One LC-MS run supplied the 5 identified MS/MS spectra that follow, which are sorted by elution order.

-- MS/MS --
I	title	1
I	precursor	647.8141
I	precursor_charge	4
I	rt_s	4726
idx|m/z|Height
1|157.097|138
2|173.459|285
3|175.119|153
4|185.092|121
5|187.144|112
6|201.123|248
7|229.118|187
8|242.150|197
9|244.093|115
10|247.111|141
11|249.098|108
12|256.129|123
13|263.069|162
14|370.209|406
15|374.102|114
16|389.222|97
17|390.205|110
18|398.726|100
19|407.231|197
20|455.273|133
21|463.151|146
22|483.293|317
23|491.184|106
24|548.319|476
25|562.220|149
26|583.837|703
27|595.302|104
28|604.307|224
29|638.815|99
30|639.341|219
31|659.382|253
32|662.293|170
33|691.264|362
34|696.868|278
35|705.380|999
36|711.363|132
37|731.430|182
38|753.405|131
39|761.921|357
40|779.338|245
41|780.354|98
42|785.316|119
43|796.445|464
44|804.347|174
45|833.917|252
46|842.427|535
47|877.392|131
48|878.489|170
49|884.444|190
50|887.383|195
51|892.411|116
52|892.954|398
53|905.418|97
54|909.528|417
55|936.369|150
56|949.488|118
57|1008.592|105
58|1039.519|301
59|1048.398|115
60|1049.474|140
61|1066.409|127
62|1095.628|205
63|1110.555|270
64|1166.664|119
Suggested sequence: VEDM[+15.9949]AELTC[+58.0055]LNEASVLHNLKER - 0.90
Source protein: Myosin-9 (Myh9, Q8VDD5); Observed mass: 2587.227 Da
Peak labels: 175.119 = y1 +R, 659.382 = y5, 796.445 = y6 +H, 398.726 = y6(2+), 909.528 = y7 +L, 455.273 = y7(2+), 1008.592 = y8 +V, 1095.628 = y9 +S, 548.319 = y9(2+), 1166.664 = y10 +A, 583.837 = y10(2+), 705.380 = y12(2+) +NE, 761.921 = y13(2+) +L, 842.427 = y14(2+) +C[+58.0055], 892.954 = y15(2+) +T, 949.488 = y16(2+) +L, 229.118 = b2 +VE, 491.184 = b4 +DM[+15.9949], 562.220 = b5 +A, 691.264 = b6 +E, 804.347 = b7 +L, 1066.409 = b9 +TC[+58.0055], 696.868 = y12-NH3(2+), 753.405 = y13-NH3(2+), 833.917 = y14-NH3(2+), 884.444 = y15-NH3(2+), 887.383 = b8-H2O, 1048.398 = b9-H2O, 201.123 = a2, 244.093 = int NE, 263.069 = int DM[+15.9949], 463.151 = int EDM[+15.9949]A

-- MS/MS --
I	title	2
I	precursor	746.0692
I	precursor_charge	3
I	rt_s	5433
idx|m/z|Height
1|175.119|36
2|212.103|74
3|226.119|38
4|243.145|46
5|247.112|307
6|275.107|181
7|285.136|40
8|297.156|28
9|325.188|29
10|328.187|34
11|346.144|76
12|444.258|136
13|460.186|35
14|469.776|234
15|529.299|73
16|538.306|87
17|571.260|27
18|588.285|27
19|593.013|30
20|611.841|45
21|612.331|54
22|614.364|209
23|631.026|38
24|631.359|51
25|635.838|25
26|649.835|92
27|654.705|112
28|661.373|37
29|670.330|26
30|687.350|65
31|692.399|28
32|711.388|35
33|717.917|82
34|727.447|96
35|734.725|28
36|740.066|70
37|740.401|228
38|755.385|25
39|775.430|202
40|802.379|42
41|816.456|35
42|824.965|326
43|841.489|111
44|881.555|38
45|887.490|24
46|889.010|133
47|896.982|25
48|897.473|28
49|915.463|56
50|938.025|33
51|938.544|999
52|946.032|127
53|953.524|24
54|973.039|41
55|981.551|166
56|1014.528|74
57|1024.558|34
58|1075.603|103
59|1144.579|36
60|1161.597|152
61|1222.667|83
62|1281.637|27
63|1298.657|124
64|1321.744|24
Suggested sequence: C[+58.0055]LANKVDLVFHPNIGLPATR - 0.90
Source protein: Alpha-2-macroglobulin-P (A2m, Q6GQT1); Observed mass: 2235.186 Da
Peak labels: 175.119 = y1 +R, 444.258 = y4 +PAT, 614.364 = y6 +GL, 727.447 = y7 +I, 841.489 = y8 +N, 938.544 = y9 +P, 469.776 = y9(2+), 1075.603 = y10 +H, 538.306 = y10(2+), 1222.667 = y11 +F, 611.841 = y11(2+), 1321.744 = y12 +V, 661.373 = y12(2+), 717.917 = y13(2+) +L, 775.430 = y14(2+) +D, 824.965 = y15(2+) +V, 889.010 = y16(2+) +K, 946.032 = y17(2+) +N, 631.026 = y17(3+), 981.551 = y18(2+) +A, 654.705 = y18(3+), 692.399 = y19(3+) +L, 275.107 = b2 +C[+58.0055]L, 346.144 = b3 +A, 460.186 = b4 +N, 588.285 = b5 +K, 687.350 = b6 +V, 802.379 = b7 +D, 915.463 = b8 +L, 1014.528 = b9 +V, 1161.597 = b10 +F, 1298.657 = b11 +H, 649.835 = b11(2+), 755.385 = b13(2+) +PN, 896.982 = b16(2+) +IGL, 529.299 = y10-H2O(2+), 816.456 = y15-NH3(2+), 973.039 = y18-NH3(2+), 571.260 = b5-NH3, 670.330 = b6-NH3, 1144.579 = b10-NH3, 1281.637 = b11-NH3, 247.112 = a2, 740.066 = parent-H2O(3+), 740.401 = parent-NH3(3+), 212.103 = int PN, 243.145 = int NK, 285.136 = int FH, 325.188 = int PNI, 328.187 = int VDL, 631.359 = y17(3+) isotope, 897.473 = b16(2+) isotope

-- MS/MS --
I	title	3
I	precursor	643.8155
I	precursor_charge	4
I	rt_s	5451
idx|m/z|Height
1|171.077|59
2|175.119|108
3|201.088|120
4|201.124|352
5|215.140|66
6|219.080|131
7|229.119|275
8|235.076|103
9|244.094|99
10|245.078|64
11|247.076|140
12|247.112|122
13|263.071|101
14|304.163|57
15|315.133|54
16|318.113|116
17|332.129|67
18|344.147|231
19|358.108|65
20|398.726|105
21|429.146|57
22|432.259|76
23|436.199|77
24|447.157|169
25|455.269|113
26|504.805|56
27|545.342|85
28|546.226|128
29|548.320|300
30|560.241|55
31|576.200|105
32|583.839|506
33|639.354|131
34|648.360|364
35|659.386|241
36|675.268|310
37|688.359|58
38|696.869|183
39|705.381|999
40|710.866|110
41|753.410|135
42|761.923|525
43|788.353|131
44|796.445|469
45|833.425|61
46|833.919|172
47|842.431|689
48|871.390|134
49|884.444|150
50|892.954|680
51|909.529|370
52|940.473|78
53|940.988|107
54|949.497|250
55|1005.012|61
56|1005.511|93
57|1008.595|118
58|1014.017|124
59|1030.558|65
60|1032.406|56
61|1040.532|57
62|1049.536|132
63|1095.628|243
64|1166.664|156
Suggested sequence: VEDMAELTC[+58.0055]LNEASVLHNLKER - 0.90
Source protein: Myosin-9 (Myh9, Q8VDD5); Observed mass: 2571.233 Da
Peak labels: 175.119 = y1 +R, 304.163 = y2 +E, 432.259 = y3 +K, 545.342 = y4 +L, 659.386 = y5 +N, 796.445 = y6 +H, 398.726 = y6(2+), 909.529 = y7 +L, 455.269 = y7(2+), 1008.595 = y8 +V, 504.805 = y8(2+), 1095.628 = y9 +S, 548.320 = y9(2+), 1166.664 = y10 +A, 583.839 = y10(2+), 648.360 = y11(2+) +E, 705.381 = y12(2+) +N, 761.923 = y13(2+) +L, 842.431 = y14(2+) +C[+58.0055], 892.954 = y15(2+) +T, 949.497 = y16(2+) +L, 1014.017 = y17(2+) +E, 1049.536 = y18(2+) +A, 229.119 = b2 +VE, 344.147 = b3 +D, 546.226 = b5 +MA, 675.268 = b6 +E, 788.353 = b7 +L, 639.354 = y11-H2O(2+), 696.869 = y12-NH3(2+), 753.410 = y13-NH3(2+), 833.425 = y14-H2O(2+), 833.919 = y14-NH3(2+), 884.444 = y15-NH3(2+), 940.988 = y16-NH3(2+), 1005.012 = y17-H2O(2+), 1005.511 = y17-NH3(2+), 1040.532 = y18-H2O(2+), 871.390 = b8-H2O, 1032.406 = b9-H2O, 201.124 = a2, 201.088 = int AE, 215.140 = int LT, 219.080 = int DM-CO, 235.076 = int TC[+58.0055]-CO, 244.094 = int NE, 245.078 = int ED, 247.076 = int DM, 263.071 = int TC[+58.0055], 315.133 = int NEA, 318.113 = int DMA, 332.129 = int MAE, 447.157 = int EDMA

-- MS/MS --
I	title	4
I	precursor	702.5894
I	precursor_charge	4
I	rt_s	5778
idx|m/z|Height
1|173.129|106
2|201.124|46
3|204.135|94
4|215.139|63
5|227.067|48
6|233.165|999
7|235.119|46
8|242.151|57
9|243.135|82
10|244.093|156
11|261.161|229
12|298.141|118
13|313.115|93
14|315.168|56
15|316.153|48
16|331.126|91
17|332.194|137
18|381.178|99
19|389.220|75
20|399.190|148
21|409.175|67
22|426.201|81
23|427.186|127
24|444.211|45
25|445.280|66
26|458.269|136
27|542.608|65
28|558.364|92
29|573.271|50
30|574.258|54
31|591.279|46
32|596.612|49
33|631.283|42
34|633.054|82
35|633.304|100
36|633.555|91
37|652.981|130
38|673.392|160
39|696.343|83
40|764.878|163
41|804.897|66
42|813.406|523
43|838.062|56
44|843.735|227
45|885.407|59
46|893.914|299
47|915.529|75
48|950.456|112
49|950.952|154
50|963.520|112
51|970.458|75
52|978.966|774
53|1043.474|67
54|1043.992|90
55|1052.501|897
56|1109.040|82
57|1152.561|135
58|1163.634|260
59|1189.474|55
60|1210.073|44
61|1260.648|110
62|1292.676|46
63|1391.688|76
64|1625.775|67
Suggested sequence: FIQDSIFGLC[+58.0055]PHMTEDNKDLIQGK - 0.90
Source protein: Protein disulfide-isomerase A3 (Pdia3, P27773); Observed mass: 2806.328 Da
Peak labels: 204.135 = y2 +GK, 332.194 = y3 +Q, 445.280 = y4 +I, 558.364 = y5 +L, 673.392 = y6 +D, 915.529 = y8 +NK, 458.269 = y8(2+), 1260.648 = y11 +TED, 1391.688 = y12 +M, 696.343 = y12(2+), 764.878 = y13(2+) +H, 813.406 = y14(2+) +P, 542.608 = y14(3+), 893.914 = y15(2+) +C[+58.0055], 950.456 = y16(2+) +L, 978.966 = y17(2+) +G, 652.981 = y17(3+), 1052.501 = y18(2+) +F, 1109.040 = y19(2+) +I, 1152.561 = y20(2+) +S, 1210.073 = y21(2+) +D, 261.161 = b2 +FI, 389.220 = b3 +Q, 591.279 = b5 +DS, 315.168 = y3-NH3, 804.897 = y14-NH3(2+), 885.407 = y15-NH3(2+), 970.458 = y17-NH3(2+), 1043.992 = y18-NH3(2+), 573.271 = b5-H2O, 574.258 = b5-NH3, 233.165 = a2, 173.129 = int SI-CO, 201.124 = int SI, 235.119 = int PH, 242.151 = int IQ, 244.093 = int QD, 298.141 = int DSI-H2O, 313.115 = int QDS-H2O, 316.153 = int DSI, 331.126 = int QDS, 444.211 = int IQDS, 950.952 = y16(2+) isotope

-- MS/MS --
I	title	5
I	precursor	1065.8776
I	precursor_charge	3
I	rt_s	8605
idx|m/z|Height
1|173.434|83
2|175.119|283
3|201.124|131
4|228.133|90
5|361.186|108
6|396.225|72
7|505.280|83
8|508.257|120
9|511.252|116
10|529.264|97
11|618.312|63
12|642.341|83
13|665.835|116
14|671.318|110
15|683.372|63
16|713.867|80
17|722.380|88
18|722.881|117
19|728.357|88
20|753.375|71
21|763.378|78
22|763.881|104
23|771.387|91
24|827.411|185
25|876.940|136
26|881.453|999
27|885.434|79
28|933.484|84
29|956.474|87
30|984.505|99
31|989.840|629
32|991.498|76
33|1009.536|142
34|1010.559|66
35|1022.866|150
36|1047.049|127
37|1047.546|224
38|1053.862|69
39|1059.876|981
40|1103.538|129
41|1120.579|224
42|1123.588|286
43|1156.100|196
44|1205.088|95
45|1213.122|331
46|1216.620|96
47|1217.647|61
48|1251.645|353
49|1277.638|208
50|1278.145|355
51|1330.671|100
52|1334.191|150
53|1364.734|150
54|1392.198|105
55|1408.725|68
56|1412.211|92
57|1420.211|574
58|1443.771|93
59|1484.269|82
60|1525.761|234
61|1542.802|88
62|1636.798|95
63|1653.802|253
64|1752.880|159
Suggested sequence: EVKGDLENAFLNLVQC[+58.0055]IQNKPLYFADR - 0.90
Source protein: Annexin A2 (Anxa2, P07356); Observed mass: 3194.611 Da
Peak labels: 175.119 = y1 +R, 361.186 = y3 +AD, 508.257 = y4 +F, 671.318 = y5 +Y, 881.453 = y7 +PL, 1009.536 = y8 +K, 505.280 = y8(2+), 1123.588 = y9 +N, 1251.645 = y10 +Q, 1364.734 = y11 +I, 1525.761 = y12 +C[+58.0055], 763.378 = y12(2+), 1653.802 = y13 +Q, 827.411 = y13(2+), 1752.880 = y14 +V, 876.940 = y14(2+), 933.484 = y15(2+) +L, 1047.049 = y17(2+) +LN, 1120.579 = y18(2+) +F, 1156.100 = y19(2+) +A, 1213.122 = y20(2+) +N, 1277.638 = y21(2+) +E, 1334.191 = y22(2+) +L, 1420.211 = y24(2+) +GD, 1484.269 = y25(2+) +K, 989.840 = y25(3+), 1022.866 = y26(3+) +V, 529.264 = b5, 642.341 = b6 +L, 771.387 = b7 +E, 885.434 = b8 +N, 956.474 = b9 +A, 1103.538 = b10 +F, 1216.620 = b11 +L, 1330.671 = b12 +N, 665.835 = b12(2+), 1443.771 = b13 +L, 722.380 = b13(2+), 1542.802 = b14 +V, 1636.798 = y13-NH3, 396.225 = b4-H2O, 511.252 = b5-H2O, 753.375 = b7-H2O, 713.867 = b13-NH3(2+), 201.124 = a2, 1059.876 = parent-H2O(3+), 228.133 = int LN, 722.881 = b13(2+) isotope, 763.881 = y12(2+) isotope, 1047.546 = y17(2+) isotope, 1278.145 = y21(2+) isotope

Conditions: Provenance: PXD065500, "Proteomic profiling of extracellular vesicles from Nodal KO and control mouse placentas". In terms of species, the sample is from Mus musculus. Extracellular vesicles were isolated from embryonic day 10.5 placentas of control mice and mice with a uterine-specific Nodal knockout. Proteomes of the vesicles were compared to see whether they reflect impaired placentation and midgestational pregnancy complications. Recorded for this sample: material: placental extracellular vesicles; time: embryonic day 10.5; extract: size exclusion chromatography EVs, gel band. The peptides come from proteins digested with trypsin. Spectra were acquired on Orbitrap Fusion.